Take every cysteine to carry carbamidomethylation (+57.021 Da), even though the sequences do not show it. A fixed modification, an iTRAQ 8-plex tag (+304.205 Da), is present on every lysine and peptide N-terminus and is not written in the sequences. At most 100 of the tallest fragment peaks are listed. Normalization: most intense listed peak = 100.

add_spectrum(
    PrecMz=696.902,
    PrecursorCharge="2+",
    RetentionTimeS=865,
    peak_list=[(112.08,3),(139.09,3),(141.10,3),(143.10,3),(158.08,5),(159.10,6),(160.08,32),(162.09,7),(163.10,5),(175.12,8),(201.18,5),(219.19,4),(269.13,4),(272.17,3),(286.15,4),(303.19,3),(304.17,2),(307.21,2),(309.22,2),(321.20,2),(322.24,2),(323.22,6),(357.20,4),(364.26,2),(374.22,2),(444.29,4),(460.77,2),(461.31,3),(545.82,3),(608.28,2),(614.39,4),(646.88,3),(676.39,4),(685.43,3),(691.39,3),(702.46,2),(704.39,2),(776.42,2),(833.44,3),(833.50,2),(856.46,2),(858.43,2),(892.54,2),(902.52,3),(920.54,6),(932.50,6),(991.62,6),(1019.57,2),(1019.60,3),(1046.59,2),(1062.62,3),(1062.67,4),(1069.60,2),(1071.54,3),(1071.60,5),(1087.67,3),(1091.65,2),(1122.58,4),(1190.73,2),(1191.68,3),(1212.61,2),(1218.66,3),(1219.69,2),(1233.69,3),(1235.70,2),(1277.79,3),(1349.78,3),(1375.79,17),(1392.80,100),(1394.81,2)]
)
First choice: RVAAMSVAQR
Match confidence: 0.90
Chemical formula: C51[13C]7H105N20[15N]O16S; Theoretical neutral mass: 1391.7974 Da; Bonds covered: 8 of 9; Source protein: ATP-dependent RNA helicase DHX15 (Dhx15, O35286); Protein positions: 195-204; Organism: Mus musculus; Stretches of unproven order: none
Peaks accounted for:
y(1): 175.12
y(2)-NH3: 286.15
y(3): 374.22
b(6)^2: 460.77
b(1): 461.31
b(8)^2: 545.82
b(3)-NH3: 614.39
b(4)-NH3: 685.43
b(4): 702.46
y(8): 833.44
b(5): 833.50
a(6): 892.54
b(6)-H2O: 902.52
b(6): 920.54
y(9): 932.50
b(7): 1019.60

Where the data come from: The material is from Mus musculus. The sample: material: cultured fibroblast cells; time: 24 h treatment; medium: DMEM with 10% fetal bovine serum; mixed in run: normal NIH-3T3 and Ras-transformed NIH-3T3 cells treated with vehicle (DMSO), geldanamycin, PU-H71 or pochoxime A. The peptides result from digestion with trypsin. Data acquired on TripleTOF 5600.